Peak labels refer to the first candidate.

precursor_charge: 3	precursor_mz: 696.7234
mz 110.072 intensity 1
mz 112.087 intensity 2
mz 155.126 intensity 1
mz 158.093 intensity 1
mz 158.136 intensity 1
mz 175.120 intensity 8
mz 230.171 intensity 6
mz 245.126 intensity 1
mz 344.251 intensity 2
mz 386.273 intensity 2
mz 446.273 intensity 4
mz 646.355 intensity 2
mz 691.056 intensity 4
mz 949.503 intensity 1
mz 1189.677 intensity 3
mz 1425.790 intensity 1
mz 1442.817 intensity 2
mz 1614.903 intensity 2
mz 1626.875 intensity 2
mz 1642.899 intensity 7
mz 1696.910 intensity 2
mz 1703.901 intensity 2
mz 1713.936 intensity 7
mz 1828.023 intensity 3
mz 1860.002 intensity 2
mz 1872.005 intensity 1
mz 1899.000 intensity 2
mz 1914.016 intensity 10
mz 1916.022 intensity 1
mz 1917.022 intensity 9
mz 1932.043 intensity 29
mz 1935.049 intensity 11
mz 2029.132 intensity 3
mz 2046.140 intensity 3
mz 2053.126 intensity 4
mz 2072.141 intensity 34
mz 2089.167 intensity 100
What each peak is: y1 +R (175.120); y4 +ALS (446.273); y6 +AE (646.355); y9 +K(tmt)GE (1189.677); b1 +(tmt)-R (386.273); b8 (1442.817); b10 +AE (1642.899); b11 +A (1713.936); y1-NH3 (158.093); y2-NH3 (245.126); b8-NH3 (1425.790); b11-NH3 (1696.910); a10 (1614.903); precursor-NH3^3 (691.056); R-NH3 immonium (112.087); tag ion (230.171)
Best candidate: (tmt)-RQQQEK(tmt)GEAEALSR
Assignment confidence: probable, 90%
Chemical formula: C81[13C]8H152N26[15N]2O29 | Error: -0.3 ppm | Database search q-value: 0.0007 | From protein: Partner of Y14 and mago (PYM1, Q9BRP8) | Location: 98-111 | Species: Homo sapiens | Precursor neutral mass: 2087.148 Da

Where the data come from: Origin (species): Homo sapiens. The sample: strain: iPSC line with NKX2-1 GFP and SFTPC tdTomato reporters; material: iPSC-derived alveolar epithelial type 2 cells; genotype: doxycycline-inducible KRAS G12D in AAVS1; extract: whole proteome; tmt mix: doxycycline vs vehicle. The proteins were cleaved with trypsin. The mass spectrometer was Q Exactive HF-X. Fragments with a clear isotope pattern were recalculated as singly charged ions.